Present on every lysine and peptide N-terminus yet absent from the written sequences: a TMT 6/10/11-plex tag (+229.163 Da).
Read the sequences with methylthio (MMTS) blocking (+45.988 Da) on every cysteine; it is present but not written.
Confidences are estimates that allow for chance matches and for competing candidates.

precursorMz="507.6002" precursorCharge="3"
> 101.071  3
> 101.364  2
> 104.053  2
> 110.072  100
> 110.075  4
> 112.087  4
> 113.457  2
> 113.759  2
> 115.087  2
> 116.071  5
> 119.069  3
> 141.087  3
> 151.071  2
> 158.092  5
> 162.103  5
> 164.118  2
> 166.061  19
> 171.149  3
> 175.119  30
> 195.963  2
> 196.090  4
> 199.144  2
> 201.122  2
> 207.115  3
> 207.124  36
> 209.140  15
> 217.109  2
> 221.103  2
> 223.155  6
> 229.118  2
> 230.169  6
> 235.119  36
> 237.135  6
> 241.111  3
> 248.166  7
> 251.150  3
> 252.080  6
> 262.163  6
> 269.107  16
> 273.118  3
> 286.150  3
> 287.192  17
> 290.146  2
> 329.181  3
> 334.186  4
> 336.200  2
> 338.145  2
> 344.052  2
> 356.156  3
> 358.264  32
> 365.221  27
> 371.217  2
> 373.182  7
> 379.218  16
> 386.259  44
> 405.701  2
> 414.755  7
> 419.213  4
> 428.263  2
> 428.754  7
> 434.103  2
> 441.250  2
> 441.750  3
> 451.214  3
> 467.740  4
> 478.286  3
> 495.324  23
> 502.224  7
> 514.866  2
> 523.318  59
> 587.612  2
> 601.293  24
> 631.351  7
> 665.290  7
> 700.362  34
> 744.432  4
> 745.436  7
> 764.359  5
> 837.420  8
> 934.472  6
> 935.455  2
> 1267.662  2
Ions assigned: 104.053 is imm. M; 110.072 is imm. H; 112.087 is imm. R-NH3; 158.092 is y(1)-NH3; 171.149 is int VV-CO; 175.119 is y(1); 199.144 is int VV; 201.122 is int VE-CO; 207.124 is int HP-CO; 209.140 is int VH-CO; 229.118 is int VE; 230.169 is cleaved tag; 235.119 is int HP; 237.135 is int VH; 262.163 is b(3)^2+; 273.118 is y(2)-NH3; 287.192 is b(1); 290.146 is y(2); 334.186 is int VHP; 336.200 is int HVV; 358.264 is a(2); 373.182 is y(3)-CH4SO; 379.218 is b(5)^2+; 386.259 is b(2); 419.213 is y(7)-CH4SO^2+; 428.754 is b(6)^2+; 451.214 is y(7)^2+; 478.286 is b(7)^2+; 495.324 is a(3); 502.224 is y(4)-CH4SO; 523.318 is b(3); 601.293 is y(5)-CH4SO; 665.290 is y(5); 700.362 is y(6)-CH4SO; 764.359 is y(6); 837.420 is y(7)-CH4SO; 934.472 is y(8)-CH4SO
Peptide matches:
- GVHPHVVEM(+15.99)DR [high]
Molecular formula: C62[13C]4H106N19[15N]O19S; Calculated mass: 1519.7768 Da; Precursor error: +1.3 ppm; Bond coverage: 9 of 10; Organism: Oryctolagus cuniculus; Measured neutral mass: 1519.779 Da; Order not shown by the fragments: E8-M9

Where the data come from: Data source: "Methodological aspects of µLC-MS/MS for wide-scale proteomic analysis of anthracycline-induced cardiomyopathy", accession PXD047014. The sample was taken from Oryctolagus cuniculus. Recorded for this sample: strain: New Zealand White; material: left ventricular myocardium; tmt channels: daunorubicin-treated and saline control, 3 animals each. Proteolytic enzyme: trypsin. Measured on Q Exactive (HCD).